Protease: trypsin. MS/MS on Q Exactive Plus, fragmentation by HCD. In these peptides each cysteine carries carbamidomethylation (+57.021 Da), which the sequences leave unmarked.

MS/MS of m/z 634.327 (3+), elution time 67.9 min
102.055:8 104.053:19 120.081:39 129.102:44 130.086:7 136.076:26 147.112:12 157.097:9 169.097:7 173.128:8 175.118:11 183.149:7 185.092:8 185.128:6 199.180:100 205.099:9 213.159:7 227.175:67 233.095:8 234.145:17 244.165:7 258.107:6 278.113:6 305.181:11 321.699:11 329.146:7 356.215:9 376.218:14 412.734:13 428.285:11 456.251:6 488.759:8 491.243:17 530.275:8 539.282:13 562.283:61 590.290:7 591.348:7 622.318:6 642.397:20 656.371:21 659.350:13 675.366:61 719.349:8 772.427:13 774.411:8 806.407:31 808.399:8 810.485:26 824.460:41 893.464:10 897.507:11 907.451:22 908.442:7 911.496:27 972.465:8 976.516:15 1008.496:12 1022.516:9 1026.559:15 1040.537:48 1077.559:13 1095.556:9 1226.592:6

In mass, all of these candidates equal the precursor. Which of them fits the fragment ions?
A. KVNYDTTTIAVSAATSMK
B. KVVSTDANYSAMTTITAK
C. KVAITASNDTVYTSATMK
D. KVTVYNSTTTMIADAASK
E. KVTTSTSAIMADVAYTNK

KVTVYNSTTTMIADAASK, listed as D. The b and y ions that match come to 1 for A, 1 for B, 1 for C, 15 for D and 1 for E.

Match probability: 0.99
Peak annotations: 675.366 = y7; 562.283 = y6; 129.102 = y1-18; 806.407 = y8; 136.076 = Y immonium; 907.451 = y9; 104.053 = M immonium; 491.243 = y5; 234.145 = y2; 976.516 = b9-18; 376.218 = y4; 539.282 = b10-18(2+); 1077.559 = b10-18; 1008.496 = y10; 147.112 = y1; 428.285 = b4; 305.181 = y3; 893.464 = b8; 1095.556 = b10; 774.411 = b7-18; 488.759 = b9-18(2+); 591.348 = b5; 130.086 = y1-17; 329.146 = int ADAA; 1226.592 = b11; 258.107 = int ADA